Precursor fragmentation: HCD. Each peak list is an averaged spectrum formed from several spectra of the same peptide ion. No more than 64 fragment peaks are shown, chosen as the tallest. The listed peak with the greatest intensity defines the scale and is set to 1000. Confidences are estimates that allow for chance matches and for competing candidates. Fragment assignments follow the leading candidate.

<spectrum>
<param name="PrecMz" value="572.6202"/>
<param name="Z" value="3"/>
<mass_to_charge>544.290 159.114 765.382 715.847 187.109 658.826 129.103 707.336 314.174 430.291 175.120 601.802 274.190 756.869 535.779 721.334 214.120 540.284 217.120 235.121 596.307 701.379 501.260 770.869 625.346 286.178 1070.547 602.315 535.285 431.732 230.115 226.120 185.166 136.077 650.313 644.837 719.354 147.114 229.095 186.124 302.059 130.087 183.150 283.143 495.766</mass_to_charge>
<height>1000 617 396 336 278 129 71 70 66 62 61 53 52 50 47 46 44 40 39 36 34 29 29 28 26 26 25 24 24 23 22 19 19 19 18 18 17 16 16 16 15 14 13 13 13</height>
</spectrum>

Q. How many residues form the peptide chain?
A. Residues: 15.

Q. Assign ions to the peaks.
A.
* 175.120 = y1 +R
* 274.190 = y2 +V
* 430.291 = y3 +R
* 431.732 = y7++
* 495.766 = y8++ +Q
* 544.290 = y9++ +P
* 601.802 = y10++ +D
* 658.826 = y11++ +N
* 715.847 = y12++ +N
* 765.382 = y13++ +V
* 187.109 = b2 +SV
* 286.178 = b3 +V
* 625.346 = y5-NH3
* 1070.547 = y9-NH3
* 535.285 = y9-H2O++
* 535.779 = y9-NH3++
* 650.313 = y11-NH3++
* 707.336 = y12-NH3++
* 756.869 = y13-NH3++
* 159.114 = a2
* 186.124 = int(VN-CO)
* 214.120 = int(VN)
* 226.120 = int(PQ)
* 229.095 = int(NN)
* 283.143 = int(PQG)
* 136.077 = imm(Y)

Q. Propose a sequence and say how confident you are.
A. SVVNNDPQGYPDRVR
Estimated confidence: near certain, 99%
Next best: none

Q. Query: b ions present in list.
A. b2 and b3.

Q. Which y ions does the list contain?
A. y1, y2, y3, y7, y8, y9, y10, y11, y12 and y13.